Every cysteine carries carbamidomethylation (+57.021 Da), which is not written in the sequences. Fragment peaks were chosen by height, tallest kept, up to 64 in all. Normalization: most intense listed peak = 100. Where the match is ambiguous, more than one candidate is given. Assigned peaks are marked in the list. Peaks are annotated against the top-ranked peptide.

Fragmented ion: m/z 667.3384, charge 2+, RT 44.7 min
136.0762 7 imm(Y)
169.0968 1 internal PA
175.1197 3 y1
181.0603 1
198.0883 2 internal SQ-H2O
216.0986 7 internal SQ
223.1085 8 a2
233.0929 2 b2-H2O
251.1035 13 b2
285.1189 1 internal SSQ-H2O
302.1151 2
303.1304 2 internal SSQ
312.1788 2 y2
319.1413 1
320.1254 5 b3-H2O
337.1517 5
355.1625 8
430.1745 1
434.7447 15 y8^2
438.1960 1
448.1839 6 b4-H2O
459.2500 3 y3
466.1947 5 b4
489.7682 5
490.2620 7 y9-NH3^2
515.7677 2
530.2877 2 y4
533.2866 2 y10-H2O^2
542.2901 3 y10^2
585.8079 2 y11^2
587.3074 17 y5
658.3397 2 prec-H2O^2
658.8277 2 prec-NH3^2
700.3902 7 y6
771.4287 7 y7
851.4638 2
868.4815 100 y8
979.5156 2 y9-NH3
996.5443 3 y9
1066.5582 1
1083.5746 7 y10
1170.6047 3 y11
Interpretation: YSSQPALGAFHR (confidence 99%)
PTMs: none
Chemical formula: C60H88N18O17
Calculated monoisotopic mass: 1332.6575 Da
Precursor mass error: +3.6 ppm
Share of listed intensity explained: 89%
Order taken from the database: none

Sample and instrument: Digestion: trypsin. Run on Orbitrap Fusion Lumos, fragmented with HCD.